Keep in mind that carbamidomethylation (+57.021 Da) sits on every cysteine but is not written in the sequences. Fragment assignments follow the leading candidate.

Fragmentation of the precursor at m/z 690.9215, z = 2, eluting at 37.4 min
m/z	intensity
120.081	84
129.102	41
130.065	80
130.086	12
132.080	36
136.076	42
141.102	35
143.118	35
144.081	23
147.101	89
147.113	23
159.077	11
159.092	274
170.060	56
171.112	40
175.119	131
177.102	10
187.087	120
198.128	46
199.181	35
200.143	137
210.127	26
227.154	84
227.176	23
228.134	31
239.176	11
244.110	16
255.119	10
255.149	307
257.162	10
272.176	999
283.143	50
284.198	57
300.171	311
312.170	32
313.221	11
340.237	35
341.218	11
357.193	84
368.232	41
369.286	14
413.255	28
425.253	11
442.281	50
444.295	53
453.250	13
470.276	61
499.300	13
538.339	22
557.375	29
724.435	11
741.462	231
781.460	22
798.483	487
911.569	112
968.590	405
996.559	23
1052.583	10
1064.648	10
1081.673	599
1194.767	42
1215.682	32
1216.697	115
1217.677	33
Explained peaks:
175.119: y1
444.295: y4
557.375: y5
741.462: y7
798.483: y8
911.569: y9
968.590: y10
1081.673: y11
1194.767: y12
300.171: b2
413.255: b3
470.276: b4
257.162: y2-NH3
724.435: y7-NH3
781.460: y8-NH3
1064.648: y11-NH3
272.176: a2
442.281: a4
143.118: internal LG-CO
171.112: internal LG
199.181: internal IL-CO
227.176: internal IL
228.134: internal GLG
284.198: internal ILG
341.218: internal LGLG
159.092: Imm-W
Hits:
- WILGLGPSLGIVR [strong, 90%]
- WILGLGPSLGLVR [very weak, 10%]
Mass alone cannot separate the I and L versions.
Theoretical neutral mass: 1379.8289 Da | Error: -0.3 ppm | Share of listed intensity explained: 69% | Cleavages seen: 9 of 12 | Order taken from the database: P7-S8, G10-V12

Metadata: The protease here was trypsin. The experiment used Q Exactive as its mass spectrometer.